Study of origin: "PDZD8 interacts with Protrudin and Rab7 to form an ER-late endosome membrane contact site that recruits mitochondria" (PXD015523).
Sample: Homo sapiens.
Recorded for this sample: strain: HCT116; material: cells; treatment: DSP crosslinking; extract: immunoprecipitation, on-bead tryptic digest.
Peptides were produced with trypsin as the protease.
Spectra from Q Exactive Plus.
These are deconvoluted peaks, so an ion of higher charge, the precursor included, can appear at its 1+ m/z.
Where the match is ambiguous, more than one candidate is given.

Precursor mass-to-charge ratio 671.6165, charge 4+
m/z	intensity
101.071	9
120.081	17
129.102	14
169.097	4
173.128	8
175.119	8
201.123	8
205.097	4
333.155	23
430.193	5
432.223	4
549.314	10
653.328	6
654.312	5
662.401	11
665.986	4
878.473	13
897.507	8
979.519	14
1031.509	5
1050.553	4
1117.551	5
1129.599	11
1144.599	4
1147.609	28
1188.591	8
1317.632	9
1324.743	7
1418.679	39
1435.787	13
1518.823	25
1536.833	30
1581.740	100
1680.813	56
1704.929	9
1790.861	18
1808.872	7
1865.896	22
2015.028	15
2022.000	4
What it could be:
1. KIAEIHKTELSGQTPATSELNFLR	very likely
Monoisotopic mass: 2682.4341 Da
Share of listed intensity explained: 34%
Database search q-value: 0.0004
Protein: FERM domain-containing protein 5 (FRMD5, Q7Z6J6)
Protein's organism: Homo sapiens
Peak identities:
- 101.071: Imm-Q
- 120.081: Imm-F
- 175.119: y(1)
- 549.314: y(4)
- 662.401: y(5)
- 878.473: y(7)
- 979.519: y(8)
- 1050.553: y(9)
- 1129.599: y(10)-H2O
- 1147.609: y(10)
- 1435.787: b(13)
- 1518.823: b(14)-H2O
- 1536.833: b(14)
- 1704.929: b(16)